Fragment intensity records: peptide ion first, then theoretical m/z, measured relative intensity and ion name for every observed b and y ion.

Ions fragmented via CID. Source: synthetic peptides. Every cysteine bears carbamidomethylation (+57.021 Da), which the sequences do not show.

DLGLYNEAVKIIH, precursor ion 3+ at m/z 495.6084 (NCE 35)
156.077	1	y1
229.118	14	b2
286.140	8	b3
399.224	10	b4
462.269	8	y8 2+
543.801	47	y9 2+
600.343	14	y10 2+
628.854	100	y11 2+

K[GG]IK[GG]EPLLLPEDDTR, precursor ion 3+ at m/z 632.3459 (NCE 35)
276.167	13	y2
356.229	8	b2
366.662	26	y6 2+
391.194	1	y3
423.204	10	y7 2+
469.277	10	b6 2+
479.746	2	y8 2+
506.221	2	y4
525.819	29	b7 2+
582.361	87	b8 2+
584.814	5	y10 2+
598.367	4	b3
695.409	4	b10 2+
727.410	3	b4
732.316	100	y6
770.404	5	y12 2+
810.436	6	b12 2+
845.400	13	y7
937.547	7	b6
958.484	6	y8
1050.631	5	b7
1163.715	10	b8

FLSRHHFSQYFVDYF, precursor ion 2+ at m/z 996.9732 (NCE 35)
504.293	3	b4
570.789	3	b9 2+
641.352	6	b5
652.320	13	b10 2+
690.313	3	y5
725.854	16	b11 2+
775.389	25	b12 2+
778.411	12	b6
832.902	100	b13 2+
853.377	1	y6
866.897	3	y13 2+
914.434	33	b14 2+
923.439	5	y14 2+
925.479	16	b7
981.435	2	y7
1012.511	2	b8
1140.570	9	b9
1215.536	1	y9
1303.633	8	b10
1352.595	5	y10
1450.702	4	b11
1489.654	1	y11

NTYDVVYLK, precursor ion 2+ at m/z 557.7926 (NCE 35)
216.098	24	b2
260.197	5	y2
261.668	1	y4 2+
368.716	5	y6 2+
379.161	10	b3
423.260	21	y3
450.247	4	y7 2+
494.188	10	b4
500.771	32	y8 2+
522.329	21	y4
593.257	4	b5
621.397	9	y5
692.325	9	b6
736.424	35	y6
855.388	2	b7
899.487	100	y7
968.472	4	b8
1000.535	2	y8

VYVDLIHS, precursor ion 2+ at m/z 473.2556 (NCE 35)
235.142	47	y4 2+
243.109	5	y2
263.139	44	b2
342.190	3	y6 2+
356.193	6	y3
362.207	9	b3
420.734	9	b7 2+
423.721	3	y7 2+
584.304	24	y5
590.318	3	b5
683.372	100	y6
703.403	4	b6
846.436	7	y7

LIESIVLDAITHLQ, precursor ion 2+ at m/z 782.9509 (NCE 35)
260.160	18	y2
397.219	7	y3
399.211	5	y7 2+
455.753	19	y8 2+
498.267	18	y4
556.334	21	b5
653.374	100	b12 2+
655.403	11	b6
669.867	25	y12 2+
682.388	19	y6
709.916	84	b13 2+
768.487	18	b7
797.415	7	y7
883.513	12	b8
910.499	19	y8
954.551	5	b9
1009.568	72	y9
1067.635	11	b10
1168.682	5	b11
1305.741	35	b12
1418.825	86	b13

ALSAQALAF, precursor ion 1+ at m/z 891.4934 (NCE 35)
471.256	6	b5
542.293	18	b6
549.303	4	y5
620.340	6	y6
655.377	47	b7
707.372	4	y7
726.414	100	b8
820.456	4	y8